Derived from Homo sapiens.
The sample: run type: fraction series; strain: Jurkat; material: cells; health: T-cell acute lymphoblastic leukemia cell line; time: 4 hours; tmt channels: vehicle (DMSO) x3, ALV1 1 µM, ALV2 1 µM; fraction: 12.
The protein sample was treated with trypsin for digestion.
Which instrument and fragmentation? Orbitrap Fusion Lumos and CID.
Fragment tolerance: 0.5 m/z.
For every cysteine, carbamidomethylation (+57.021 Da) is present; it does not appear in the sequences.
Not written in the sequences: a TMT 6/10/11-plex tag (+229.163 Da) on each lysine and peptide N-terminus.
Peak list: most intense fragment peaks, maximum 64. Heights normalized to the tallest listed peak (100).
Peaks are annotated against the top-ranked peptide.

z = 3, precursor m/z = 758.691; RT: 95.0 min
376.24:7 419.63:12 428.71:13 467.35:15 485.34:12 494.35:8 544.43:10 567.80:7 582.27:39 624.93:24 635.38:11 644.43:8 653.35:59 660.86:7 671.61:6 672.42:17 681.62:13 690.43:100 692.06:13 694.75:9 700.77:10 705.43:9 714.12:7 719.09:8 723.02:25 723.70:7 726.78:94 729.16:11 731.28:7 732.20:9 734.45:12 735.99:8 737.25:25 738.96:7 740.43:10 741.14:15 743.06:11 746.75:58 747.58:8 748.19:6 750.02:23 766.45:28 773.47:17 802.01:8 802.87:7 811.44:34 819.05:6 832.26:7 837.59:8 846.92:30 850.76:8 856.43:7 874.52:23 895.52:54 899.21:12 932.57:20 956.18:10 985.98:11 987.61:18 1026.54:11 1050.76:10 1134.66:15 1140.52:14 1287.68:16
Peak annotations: y3+ +YER = 467.35 | y4+ +D = 582.27 | y5+ +A = 653.35 | y6+ +I = 766.45 | y7+ +E = 895.52 | y8+ +M = 1026.54 | y9+ +N = 1140.52 | y10+ +M(+15.99) = 1287.68 | y11++ +L = 700.77 | y13++ +TT = 802.01 | b3+ +DAQ = 544.43 | b4+ +Q = 672.42 | b5+ +T = 773.47 | b6+ +T = 874.52 | b7+ +L = 987.61 | b7++ = 494.35 | b8+ +M(+15.99) = 1134.66 | b8++ = 567.80 | b9++ +N = 624.93 | b10++ +M = 690.43 | b12++ +EI = 811.44 | b13++ +A = 846.92 | b15++ +DY = 985.98 | b16++ +E = 1050.76 | y11-H2O++ = 692.06 | b6-H2O+ = 856.43 | b10-H2O++ = 681.62 | y5-H2O+ or y10-H2O++ = 635.38 | y10++ or a4+ = 644.43
Best candidate: DAQQTTLM(+15.99)NMEIADYER
Certainty: 99%
Mods: oxidation on M8
Elemental formula: C91[13C]4H153N24[15N]O35S2
Calculated mass: 2273.0507 Da
Share of listed intensity explained: 56%
Bonds covered: 14 of 16
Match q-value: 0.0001
Precursor neutral mass: 2273.051 Da